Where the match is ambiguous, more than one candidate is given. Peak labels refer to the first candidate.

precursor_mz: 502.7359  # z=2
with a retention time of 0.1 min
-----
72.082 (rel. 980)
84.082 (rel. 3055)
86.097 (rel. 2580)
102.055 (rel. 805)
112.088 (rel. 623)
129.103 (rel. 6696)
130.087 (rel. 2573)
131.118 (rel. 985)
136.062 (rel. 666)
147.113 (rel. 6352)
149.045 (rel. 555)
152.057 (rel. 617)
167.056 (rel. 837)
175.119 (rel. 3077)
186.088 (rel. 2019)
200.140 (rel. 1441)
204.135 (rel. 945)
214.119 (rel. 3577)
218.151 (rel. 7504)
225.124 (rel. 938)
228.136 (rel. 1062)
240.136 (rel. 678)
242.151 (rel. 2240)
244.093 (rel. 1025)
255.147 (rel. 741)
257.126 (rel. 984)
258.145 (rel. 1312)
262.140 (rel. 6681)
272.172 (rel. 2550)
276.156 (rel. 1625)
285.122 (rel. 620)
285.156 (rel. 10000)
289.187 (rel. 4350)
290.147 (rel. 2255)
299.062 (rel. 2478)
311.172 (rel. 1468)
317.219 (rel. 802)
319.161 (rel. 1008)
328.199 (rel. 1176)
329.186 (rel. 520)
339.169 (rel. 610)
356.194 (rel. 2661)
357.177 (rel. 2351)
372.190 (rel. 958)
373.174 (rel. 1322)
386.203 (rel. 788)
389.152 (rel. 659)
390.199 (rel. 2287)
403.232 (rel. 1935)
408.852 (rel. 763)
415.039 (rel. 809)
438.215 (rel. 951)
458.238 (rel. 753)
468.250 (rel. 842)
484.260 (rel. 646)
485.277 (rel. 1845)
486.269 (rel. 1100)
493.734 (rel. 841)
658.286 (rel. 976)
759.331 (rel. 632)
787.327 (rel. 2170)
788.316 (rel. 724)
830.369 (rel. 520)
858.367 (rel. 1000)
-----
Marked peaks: 147.113 is y1 +K, 218.151 is y2 +A, 438.215 is y7^2, 658.286 is b5, 787.327 is b6 +E, 858.367 is b7 +A, 129.103 is y1-H2O, 130.087 is y1-NH3, 200.140 is y2-H2O, 329.186 is y3-H2O, 102.055 is a1, 759.331 is a6, 830.369 is a7, 493.734 is p-H2O^2, 84.082 is imm. K-NH3, 112.088 is imm. R-NH3
Best hit: ERNEEEAK
Conf.: 90%
Mods: none; Precursor error: +0.2 ppm; From protein: Serine/Arginine-related protein 53 (RSRC1, Q96IZ7); Protein positions: 205-212; Order taken from the database: R2-E5

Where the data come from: Material from Homo sapiens was analysed. Recorded for this sample: time: 1 h; method: label-free. The proteins had been digested by trypsin. Fragmentation used: HCD.